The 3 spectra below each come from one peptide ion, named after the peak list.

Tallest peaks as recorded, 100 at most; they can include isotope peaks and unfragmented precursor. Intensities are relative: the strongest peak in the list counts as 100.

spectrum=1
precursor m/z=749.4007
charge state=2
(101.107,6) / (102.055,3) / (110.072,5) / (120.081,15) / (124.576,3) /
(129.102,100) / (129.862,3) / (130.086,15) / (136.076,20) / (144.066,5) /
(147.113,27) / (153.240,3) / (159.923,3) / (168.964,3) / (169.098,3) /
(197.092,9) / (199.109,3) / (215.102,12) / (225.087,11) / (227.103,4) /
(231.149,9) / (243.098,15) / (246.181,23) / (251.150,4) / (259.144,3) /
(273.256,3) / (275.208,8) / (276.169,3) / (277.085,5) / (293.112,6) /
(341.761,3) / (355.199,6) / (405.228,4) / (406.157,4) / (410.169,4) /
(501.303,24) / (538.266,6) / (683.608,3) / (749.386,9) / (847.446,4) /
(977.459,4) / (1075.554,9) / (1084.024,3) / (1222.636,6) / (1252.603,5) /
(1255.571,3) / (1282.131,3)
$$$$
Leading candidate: KFFDITKEQDVK (confidence 99%)
Precursor error: -0.4 ppm | Measured neutral mass: 1496.787 Da
Identified fragments: 147.113: y1 +K; 246.181: y2 +V; 847.446: y7; 1075.554: y9 +DI; 1222.636: y10 +F; 276.169: b2 +KF; 538.266: b4 +FD; 1252.603: b10; 129.102: y1-H2O; 130.086: y1-NH3; 259.144: b2-NH3; 405.228: b3-H2O; 101.107: a1; 410.169: int(FFD); 102.055: imm. E; 120.081: imm. F

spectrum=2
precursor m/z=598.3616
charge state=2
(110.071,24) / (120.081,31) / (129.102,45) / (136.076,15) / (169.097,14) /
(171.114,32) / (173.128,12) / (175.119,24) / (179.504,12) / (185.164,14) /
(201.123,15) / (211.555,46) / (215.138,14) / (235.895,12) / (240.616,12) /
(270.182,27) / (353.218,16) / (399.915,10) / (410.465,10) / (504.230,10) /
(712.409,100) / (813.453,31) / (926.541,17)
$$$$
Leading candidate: LGVLTPGNGVLR (confidence 90%)
Precursor error: +0.2 ppm | Measured neutral mass: 1194.709 Da
Identified fragments: 175.119: y1 +R; 712.409: y7; 813.453: y8 +T; 926.541: y9 +L; 171.114: b2 +LG; 270.182: b3 +V; 215.138: int(LT)

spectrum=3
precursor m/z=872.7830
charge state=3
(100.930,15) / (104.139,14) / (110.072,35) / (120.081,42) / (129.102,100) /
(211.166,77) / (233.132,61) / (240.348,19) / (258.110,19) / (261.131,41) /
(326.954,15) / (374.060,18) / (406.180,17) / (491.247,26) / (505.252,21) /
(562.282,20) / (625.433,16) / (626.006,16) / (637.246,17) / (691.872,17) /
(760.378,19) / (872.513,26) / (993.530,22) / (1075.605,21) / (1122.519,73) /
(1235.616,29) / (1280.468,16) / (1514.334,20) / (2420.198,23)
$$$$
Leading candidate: M[Oxidation]LKPGNHVDLFLISSTSPTAAGTDK (confidence 90%)
Precursor error: +0.3 ppm | Measured neutral mass: 2615.327 Da
Identified fragments: 491.247: y5; 562.282: y6 +A; 760.378: y8 +PT; 1122.519: y12; 1235.616: y13 +I; 261.131: b2 +M[Oxidation]L; 129.102: y1-H2O; 233.132: a2; 505.252: int(PGNHV); 110.072: imm. H; 120.081: imm. F

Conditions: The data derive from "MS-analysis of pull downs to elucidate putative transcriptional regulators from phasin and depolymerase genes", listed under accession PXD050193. Species sampled: Cupriavidus necator H16. Digestion protease: trypsin. Data acquired on Q Exactive HF. Fragment m/z values are singly charged equivalents where a charge could be assigned, and as recorded otherwise.